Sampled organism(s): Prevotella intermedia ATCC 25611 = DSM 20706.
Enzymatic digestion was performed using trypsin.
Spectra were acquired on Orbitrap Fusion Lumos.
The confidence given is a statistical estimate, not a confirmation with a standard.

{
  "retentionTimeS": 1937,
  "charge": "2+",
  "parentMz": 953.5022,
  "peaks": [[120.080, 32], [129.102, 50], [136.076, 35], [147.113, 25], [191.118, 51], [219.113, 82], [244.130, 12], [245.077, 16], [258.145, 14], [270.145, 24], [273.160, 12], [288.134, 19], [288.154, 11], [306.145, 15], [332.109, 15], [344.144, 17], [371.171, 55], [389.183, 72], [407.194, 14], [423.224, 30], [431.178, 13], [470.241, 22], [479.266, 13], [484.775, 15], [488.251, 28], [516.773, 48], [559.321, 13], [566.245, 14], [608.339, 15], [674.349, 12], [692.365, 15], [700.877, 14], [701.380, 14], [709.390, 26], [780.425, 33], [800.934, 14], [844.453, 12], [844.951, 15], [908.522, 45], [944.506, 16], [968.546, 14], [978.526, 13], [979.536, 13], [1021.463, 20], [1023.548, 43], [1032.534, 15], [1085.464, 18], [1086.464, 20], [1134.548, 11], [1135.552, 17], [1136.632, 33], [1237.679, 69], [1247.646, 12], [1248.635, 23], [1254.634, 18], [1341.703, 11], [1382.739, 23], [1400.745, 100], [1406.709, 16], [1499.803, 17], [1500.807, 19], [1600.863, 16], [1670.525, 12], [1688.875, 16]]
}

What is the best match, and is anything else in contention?
- AFSTVYTIDKATGKFEK (prob. 0.99)

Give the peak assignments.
{"120.080": "imm(F)", "129.102": "y1-18", "136.076": "imm(Y)", "147.113": "y1", "191.118": "a2", "219.113": "b2", "244.130": "internal DK", "258.145": "y2-18", "270.145": "internal STV-18", "288.134": "b3-18", "288.154": "internal STV", "306.145": "b3", "389.183": "b4-18", "407.194": "b4", "423.224": "y3", "488.251": "b5-18", "608.339": "y5", "692.365": "y6-17", "700.877": "y12(2+)", "701.380": "y12(2+)+i", "709.390": "y6", "780.425": "y7", "800.934": "y14(2+)", "844.453": "y15(2+)", "844.951": "y15(2+)+i", "908.522": "y8", "944.506": "prec-18(2+)", "1023.548": "y9", "1136.632": "y10", "1237.679": "y11", "1382.739": "y12-18", "1400.745": "y12", "1499.803": "y13", "1500.807": "y13+i", "1600.863": "y14"}

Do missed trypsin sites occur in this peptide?
Missed cleavage count: 2; located after K10 and K14.

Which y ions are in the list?
y1, y3, y5, y6, y7, y8, y9, y10, y11, y12, y13, y14 and y15.

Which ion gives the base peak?
The peak at m/z 1400.745 belongs to y12, i.e. the last 12 residues (YTIDKATGKFEK), charge 1+.